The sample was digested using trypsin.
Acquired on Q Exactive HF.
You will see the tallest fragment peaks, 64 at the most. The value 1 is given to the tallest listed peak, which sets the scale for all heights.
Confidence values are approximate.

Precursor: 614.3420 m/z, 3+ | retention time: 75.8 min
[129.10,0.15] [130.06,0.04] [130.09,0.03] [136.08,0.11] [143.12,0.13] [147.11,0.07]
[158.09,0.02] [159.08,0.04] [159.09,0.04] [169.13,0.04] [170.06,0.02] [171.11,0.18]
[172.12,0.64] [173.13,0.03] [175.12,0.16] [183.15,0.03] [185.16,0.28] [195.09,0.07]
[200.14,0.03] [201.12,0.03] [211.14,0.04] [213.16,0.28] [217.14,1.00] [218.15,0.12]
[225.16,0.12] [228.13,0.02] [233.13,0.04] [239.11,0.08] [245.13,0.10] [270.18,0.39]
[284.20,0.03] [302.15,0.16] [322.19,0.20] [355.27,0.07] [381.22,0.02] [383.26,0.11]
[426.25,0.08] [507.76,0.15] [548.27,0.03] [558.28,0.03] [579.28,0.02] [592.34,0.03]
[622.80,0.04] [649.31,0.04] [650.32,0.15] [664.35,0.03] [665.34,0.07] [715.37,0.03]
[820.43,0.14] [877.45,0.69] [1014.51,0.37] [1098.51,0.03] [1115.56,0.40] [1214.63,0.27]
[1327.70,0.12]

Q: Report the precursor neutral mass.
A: 1840.004 Da, i.e. (m/z − 1.00728) × 3.

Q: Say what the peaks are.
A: y1 +R at 175.12, y2 +F at 322.19, y4 +QE at 579.28, y5 +A at 650.32, y7 +GL at 820.43, y8 +G at 877.45, y9 +H at 1014.51, y9²⁺ at 507.76, y10 +T at 1115.56, y10²⁺ at 558.28, y11 +V at 1214.63, y12 +I at 1327.70, y12²⁺ at 664.35, b2 +MI at 245.13, b3 +G at 302.15, y1-NH3 at 158.09, y10-NH3 at 1098.51, a2 at 217.14, internal-IG-CO at 143.12, internal-IG at 171.11, internal-VT-CO at 173.13, internal-LV-CO at 185.16, internal-HG at 195.09, internal-VT at 201.12, internal-LV at 213.16, internal-GGL at 228.13, internal-TH at 239.11, internal-GLV at 270.18, internal-IGL at 284.20, internal-IGLV at 383.26

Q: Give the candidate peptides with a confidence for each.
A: MIGLVIVTHGGLAQEFR
Assignment confidence: 99%
Next best: none